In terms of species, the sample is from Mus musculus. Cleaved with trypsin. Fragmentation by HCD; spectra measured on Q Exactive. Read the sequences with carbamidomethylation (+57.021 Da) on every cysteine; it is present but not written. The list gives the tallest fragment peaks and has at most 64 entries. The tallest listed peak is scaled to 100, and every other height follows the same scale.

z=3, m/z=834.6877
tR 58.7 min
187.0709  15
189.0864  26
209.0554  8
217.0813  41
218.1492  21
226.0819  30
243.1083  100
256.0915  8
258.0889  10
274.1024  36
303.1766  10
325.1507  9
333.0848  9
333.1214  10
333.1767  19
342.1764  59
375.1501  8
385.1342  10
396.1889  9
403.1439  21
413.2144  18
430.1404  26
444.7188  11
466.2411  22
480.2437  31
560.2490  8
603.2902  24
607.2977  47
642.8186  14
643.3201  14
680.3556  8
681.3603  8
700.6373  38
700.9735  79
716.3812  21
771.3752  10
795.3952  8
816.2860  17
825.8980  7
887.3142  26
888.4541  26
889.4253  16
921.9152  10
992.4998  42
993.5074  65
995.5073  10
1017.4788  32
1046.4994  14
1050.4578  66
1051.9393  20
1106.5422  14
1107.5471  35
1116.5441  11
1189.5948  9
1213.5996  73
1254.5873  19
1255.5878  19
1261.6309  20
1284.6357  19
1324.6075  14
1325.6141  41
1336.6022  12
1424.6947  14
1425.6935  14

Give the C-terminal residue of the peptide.
Arginine (R)

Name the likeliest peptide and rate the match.
SEGEPCGDEGAEAPVEGDIHYQR, 99%

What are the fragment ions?
1213.5996 [y_10], 1050.4578 [y_19++], 607.2977 [y_10++], 217.0813 [b_2], 274.1024 [b_3], 1017.4788 [y_8], 430.1404 [internal-PCGD], 189.0864 [a_2], 603.2902 [y_4], 466.2411 [y_3], 716.3812 [y_5], 403.1439 [b_4], 1284.6357 [y_11], 643.3201 [y_11++ M+1], 642.8186 [y_11++], 444.7188 [y_7++], 1116.5441 [y_9], 385.1342 [b_4-H2O], 921.9152 [y_17++], 771.3752 [y_14++], 303.1766 [y_2], 333.0848 [internal-CGD], 375.1501 [a_4], 256.0915 [b_3-H2O]

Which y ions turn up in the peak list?
y2, y3, y4, y5, y7, y8, y9, y10, y11, y14, y17 and y19.